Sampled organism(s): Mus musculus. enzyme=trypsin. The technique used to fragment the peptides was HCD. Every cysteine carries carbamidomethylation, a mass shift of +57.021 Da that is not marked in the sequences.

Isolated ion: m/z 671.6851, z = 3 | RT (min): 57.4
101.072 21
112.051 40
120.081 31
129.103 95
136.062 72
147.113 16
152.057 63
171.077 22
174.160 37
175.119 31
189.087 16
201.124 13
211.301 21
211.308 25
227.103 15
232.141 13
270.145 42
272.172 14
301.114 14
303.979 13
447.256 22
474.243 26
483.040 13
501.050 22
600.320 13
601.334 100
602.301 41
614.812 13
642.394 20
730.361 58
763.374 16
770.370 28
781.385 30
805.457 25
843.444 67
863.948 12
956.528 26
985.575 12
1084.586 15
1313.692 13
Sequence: STVPESVTQQILQQNQGR
Confidence in the match: very high
Modifications: none
Calculated monoisotopic mass: 2012.0287 Da
Precursor mass error: +2.4 ppm
Intensity explained: 33%
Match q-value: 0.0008
Protein's organism: Mus musculus
Annotation:
- 175.119: y1
- 232.141: y2
- 474.243: y4
- 602.301: y5
- 730.361: y6
- 843.444: y7
- 956.528: y8
- 1084.586: y9
- 1313.692: y11
- 189.087: b2
- 171.077: b2-H2O
- 270.145: b3-H2O
- 101.072: imm Q